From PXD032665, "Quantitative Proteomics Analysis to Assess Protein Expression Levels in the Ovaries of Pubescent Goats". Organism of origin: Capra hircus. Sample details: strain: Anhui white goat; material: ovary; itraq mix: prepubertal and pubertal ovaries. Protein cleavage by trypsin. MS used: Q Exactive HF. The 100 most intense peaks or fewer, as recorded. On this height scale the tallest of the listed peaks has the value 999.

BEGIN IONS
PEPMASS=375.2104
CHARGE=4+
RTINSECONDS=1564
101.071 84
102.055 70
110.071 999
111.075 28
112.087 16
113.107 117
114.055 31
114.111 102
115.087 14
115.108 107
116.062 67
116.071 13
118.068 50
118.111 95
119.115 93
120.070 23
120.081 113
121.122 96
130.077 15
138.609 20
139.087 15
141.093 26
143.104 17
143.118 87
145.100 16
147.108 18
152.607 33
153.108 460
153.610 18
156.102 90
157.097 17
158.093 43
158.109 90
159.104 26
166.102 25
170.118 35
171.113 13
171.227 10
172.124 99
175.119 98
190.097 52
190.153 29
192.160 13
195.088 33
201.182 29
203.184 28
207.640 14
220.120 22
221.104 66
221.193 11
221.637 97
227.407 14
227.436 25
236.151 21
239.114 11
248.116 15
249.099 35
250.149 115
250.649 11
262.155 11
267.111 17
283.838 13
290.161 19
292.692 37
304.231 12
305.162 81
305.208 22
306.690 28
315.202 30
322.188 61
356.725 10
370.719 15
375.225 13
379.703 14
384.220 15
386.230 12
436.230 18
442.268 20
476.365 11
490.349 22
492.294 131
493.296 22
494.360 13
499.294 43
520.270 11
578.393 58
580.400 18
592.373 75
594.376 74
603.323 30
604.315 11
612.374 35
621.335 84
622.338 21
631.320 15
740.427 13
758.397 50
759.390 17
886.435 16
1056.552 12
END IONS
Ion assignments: 101.071 = immonium Q, 102.055 = immonium E, 110.071 = immonium H, 111.075 = immonium H 13C, 112.087 = immonium R-NH3, 113.107 = reporter, 114.111 = reporter, 115.108 = reporter, 118.111 = reporter, 119.115 = reporter, 121.122 = reporter, 143.118 = int. GL-CO, 158.093 = y1-NH3, 171.113 = int. GL, 175.119 = y1, 221.637 = b1 2+, 250.149 = b2 2+, 250.649 = b2 2+ 13C, 305.162 = y2-NH3, 306.690 = b3 2+, 322.188 = y2, 370.719 = b4 2+, 379.703 = y6 2+, 436.230 = int. GLQH, 442.268 = b1, 492.294 = y4, 493.296 = y4 13C, 499.294 = b2, 520.270 = y9-NH3 2+, 594.376 = b3-H2O, 603.323 = y5-H2O, 604.315 = y5-NH3, 612.374 = b3, 621.335 = y5, 622.338 = y5 13C, 740.427 = b4, 758.397 = y6, 886.435 = y7, 1056.552 = y9
Best candidate: [+304.2054]-HGLQHEGIFR, firm, 99%
Formula: C60[13C]7H104N21[15N]O17
Matched intensity: 58%
Species: Capra hircus
Order not shown by the fragments: G7-I8